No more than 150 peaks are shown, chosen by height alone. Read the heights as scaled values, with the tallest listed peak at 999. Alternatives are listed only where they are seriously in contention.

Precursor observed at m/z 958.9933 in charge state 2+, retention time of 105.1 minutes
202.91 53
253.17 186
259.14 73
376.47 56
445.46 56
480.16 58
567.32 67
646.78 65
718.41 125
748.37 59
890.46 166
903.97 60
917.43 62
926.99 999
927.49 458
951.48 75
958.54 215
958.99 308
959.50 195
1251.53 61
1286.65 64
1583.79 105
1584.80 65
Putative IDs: {"LRPAEVM[Oxidation]VDGDEVTLTR": 0.60}
Measured neutral mass: 1915.972 Da
Annotation: 253.17 = b2-NH3, 259.14 = y2-NH3, 567.32 = b5, 718.41 = y6, 890.46 = y8, 926.99 = precursor-CH4SO²⁺, 927.49 = precursor-CH4SO²⁺ isotope, 958.99 = precursor²⁺, 1583.79 = y15-CH4SO, 1584.80 = y15-CH4SO isotope

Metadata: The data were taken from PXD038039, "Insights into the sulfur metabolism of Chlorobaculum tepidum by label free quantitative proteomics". The sample is from Chlorobaculum tepidum TLS. Sample details: material: whole cell lysate; time: 40 hours post incubation. Digestion protease: trypsin. The fragments were produced by HCD.